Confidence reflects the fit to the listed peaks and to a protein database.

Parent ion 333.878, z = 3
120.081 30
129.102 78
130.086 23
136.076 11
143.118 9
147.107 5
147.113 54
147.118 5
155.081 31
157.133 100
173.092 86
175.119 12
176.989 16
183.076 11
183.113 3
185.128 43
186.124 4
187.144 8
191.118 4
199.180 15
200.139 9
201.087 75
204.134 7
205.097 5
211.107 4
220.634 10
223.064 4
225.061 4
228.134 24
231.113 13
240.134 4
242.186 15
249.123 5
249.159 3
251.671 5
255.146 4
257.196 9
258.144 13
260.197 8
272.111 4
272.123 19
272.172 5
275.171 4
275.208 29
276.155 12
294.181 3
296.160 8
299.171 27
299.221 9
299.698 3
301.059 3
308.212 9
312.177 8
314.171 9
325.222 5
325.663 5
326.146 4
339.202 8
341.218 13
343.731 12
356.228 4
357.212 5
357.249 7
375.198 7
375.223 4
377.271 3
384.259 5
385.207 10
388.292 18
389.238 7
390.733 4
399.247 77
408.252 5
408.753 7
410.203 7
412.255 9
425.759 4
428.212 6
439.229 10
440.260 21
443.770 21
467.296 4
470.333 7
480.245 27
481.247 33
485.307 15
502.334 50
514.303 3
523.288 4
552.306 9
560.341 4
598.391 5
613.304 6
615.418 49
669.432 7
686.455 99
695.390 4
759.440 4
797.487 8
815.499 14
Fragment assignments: [(129.102, "y1-H2O"), (130.086, "y1-NH3"), (147.113, "y1"), (157.133, "a2"), (173.092, "internal AE-CO"), (183.076, "internal AE-H2O"), (185.128, "b2"), (200.139, "internal LN-CO"), (201.087, "internal AE"), (228.134, "internal LN"), (242.186, "internal LK"), (251.671, "y4(2+)"), (257.196, "y2-H2O"), (272.123, "internal AEA"), (275.208, "y2"), (296.160, "b3-H2O"), (299.171, "internal ALN"), (299.698, "y5-NH3(2+)"), (308.212, "y5(2+)"), (314.171, "b3"), (341.218, "internal LNL"), (343.731, "y6(2+)"), (356.228, "internal NLK"), (357.212, "a4"), (385.207, "b4"), (388.292, "y3"), (399.247, "y7-H2O(2+)"), (408.252, "y7(2+)"), (412.255, "internal ALNL"), (428.212, "internal EALN"), (443.770, "y8(2+)"), (485.307, "y4-NH3"), (502.334, "y4"), (598.391, "y5-NH3"), (615.418, "y5"), (669.432, "y6-NH3"), (686.455, "y6"), (797.487, "y7-H2O"), (815.499, "y7")]
Best match: LAEALNLKK (99%)
Modified residues: none
Calculated monoisotopic mass: 998.6124 Da
Bonds covered: 8 of 8
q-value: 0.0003
Protein: Septicolysin (CAALFM_CR06510WA, A0A1D8PT83)
Taxon: Candida albicans
Stretches of unproven order: none

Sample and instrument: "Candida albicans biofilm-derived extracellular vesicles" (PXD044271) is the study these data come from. The sample analysed here came from Candida albicans. Sample conditions: strain: SC5314; material: biofilm-derived extracellular vesicles; medium: RPMI 1640 with HEPES; time: 48 h biofilm growth. The enzyme used for digestion was trypsin. Instrument of acquisition: Q Exactive HF.